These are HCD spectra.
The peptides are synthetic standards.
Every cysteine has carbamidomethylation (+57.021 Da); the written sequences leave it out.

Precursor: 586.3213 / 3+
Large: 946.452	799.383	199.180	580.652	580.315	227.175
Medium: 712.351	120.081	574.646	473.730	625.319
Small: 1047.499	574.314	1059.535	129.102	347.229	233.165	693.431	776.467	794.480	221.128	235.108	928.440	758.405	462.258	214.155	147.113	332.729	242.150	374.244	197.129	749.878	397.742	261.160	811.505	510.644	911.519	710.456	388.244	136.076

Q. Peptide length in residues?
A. Its length is 15 residues.

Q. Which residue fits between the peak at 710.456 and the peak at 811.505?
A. A difference of 101.049 is observed; it matches threonine (T), residue mass 101.048.

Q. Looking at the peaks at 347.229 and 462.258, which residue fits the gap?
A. gap=115.029; residue=aspartate (D); residue mass=115.027

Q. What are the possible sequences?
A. QLNKLLTFSSYDSLK
How sure: 99%
Alternatives: -

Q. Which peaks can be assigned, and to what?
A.
120.081 Imm-F
129.102 y1-H2O+
136.076 Imm-Y
147.113 y1+
199.180 internal LL-CO
214.155 a2+
227.175 internal LL
235.108 internal FS
242.150 b2+
347.229 y3+
397.742 b7-NH3++
462.258 y4+
473.730 y8++
580.315 precursor-H2O+++
580.652 precursor-H2O+++ 13C
625.319 y5+
693.431 b6-NH3+
710.456 b6+
712.351 y6+
758.405 y13++
794.480 b7-NH3+
799.383 y7+
811.505 b7+
928.440 y8-H2O+
946.452 y8+
1047.499 y9+

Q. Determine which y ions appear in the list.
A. y1, y3, y4, y5, y6, y7, y8, y9 and y13.

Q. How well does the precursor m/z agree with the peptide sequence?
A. The m/z should be 586.3208 in theory, so the error is +0.8 ppm.

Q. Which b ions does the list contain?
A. b2, b6 and b7.

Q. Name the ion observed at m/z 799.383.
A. m/z 799.383 corresponds to y7+, i.e. the last 7 residues (SSYDSLK), charge 1+.